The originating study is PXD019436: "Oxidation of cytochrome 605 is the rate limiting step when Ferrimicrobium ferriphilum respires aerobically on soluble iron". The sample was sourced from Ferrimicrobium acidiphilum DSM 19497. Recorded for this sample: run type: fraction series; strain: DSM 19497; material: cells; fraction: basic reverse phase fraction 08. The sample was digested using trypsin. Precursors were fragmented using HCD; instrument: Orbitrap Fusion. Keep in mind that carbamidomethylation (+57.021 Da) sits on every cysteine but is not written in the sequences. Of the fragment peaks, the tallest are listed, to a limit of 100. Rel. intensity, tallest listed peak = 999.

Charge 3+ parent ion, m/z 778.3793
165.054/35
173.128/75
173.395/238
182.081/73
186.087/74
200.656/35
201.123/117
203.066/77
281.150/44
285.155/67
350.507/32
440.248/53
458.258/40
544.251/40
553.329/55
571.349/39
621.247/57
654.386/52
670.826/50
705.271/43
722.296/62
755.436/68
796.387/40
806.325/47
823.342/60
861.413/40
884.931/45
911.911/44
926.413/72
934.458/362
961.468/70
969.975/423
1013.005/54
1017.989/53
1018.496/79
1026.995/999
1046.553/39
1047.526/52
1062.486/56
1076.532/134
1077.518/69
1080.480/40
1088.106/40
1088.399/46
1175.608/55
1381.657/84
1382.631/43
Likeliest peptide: GQVVCKPGSITPHTEFEANVY
Reliability: 90%
Also possible: -
Molecular formula: C103H157N27O33S
Monoisotopic mass: 2332.1158 Da
Mass error: +0.1 ppm
Backbone bonds with an ion: 8 of 20
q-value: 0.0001
Order not fixed by the main ion series: G1-Q2, V4-C5, K6-E15, F16-E17
Interpreted peaks: y1 +Y (182.08); y2 +V (281.15); b2 +GQ (186.09); b3 +V (285.16); b5 +VC (544.25); b15^2+ (796.39); b17^2+ +FE (934.46); b18^2+ +A (969.98); b19^2+ +N (1027.00); b20^2+ +V (1076.53); b16-NH3^2+ (861.41); b18-NH3^2+ (961.47); b19-H2O^2+ (1017.99); b19-NH3^2+ (1018.50); SI-CO internal (173.13); SI internal (201.12)